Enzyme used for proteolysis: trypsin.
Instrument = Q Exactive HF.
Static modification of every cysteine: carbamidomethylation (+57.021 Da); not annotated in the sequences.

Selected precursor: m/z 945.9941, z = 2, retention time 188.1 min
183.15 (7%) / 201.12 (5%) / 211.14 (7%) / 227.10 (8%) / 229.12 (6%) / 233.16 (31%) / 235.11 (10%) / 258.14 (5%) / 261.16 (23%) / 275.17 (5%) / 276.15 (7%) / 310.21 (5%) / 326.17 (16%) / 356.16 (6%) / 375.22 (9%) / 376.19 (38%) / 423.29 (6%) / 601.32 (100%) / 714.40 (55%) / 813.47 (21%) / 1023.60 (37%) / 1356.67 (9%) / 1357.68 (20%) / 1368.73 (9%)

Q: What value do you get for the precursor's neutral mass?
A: M = (m/z − 1.00728) × 2 = 1889.974 Da.

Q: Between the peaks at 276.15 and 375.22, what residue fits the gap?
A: Gap of 99.07 observed, consistent with residue mass 99.07 for valine (V).

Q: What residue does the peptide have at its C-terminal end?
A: Lysine (K)

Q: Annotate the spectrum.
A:
m/z 276.15: y2
m/z 375.22: y3
m/z 601.32: y5
m/z 714.40: y6
m/z 813.47: y7
m/z 1023.60: y9
m/z 1368.73: y13
m/z 261.16: b2
m/z 376.19: b3
m/z 258.14: y2-H2O
m/z 233.16: a2
m/z 183.15: internal PL-CO
m/z 201.12: internal LD-CO
m/z 211.14: internal PL
m/z 227.10: internal PE
m/z 229.12: internal LD
m/z 235.11: internal FS
m/z 310.21: internal PLV
m/z 326.17: internal PEV
m/z 356.16: internal SGNP
m/z 423.29: internal PLVL

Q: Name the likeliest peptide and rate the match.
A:
1) FLDFSSGNPLVLPEVEK: very strong

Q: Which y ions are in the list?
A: y2, y3, y5, y6, y7, y9 and y13.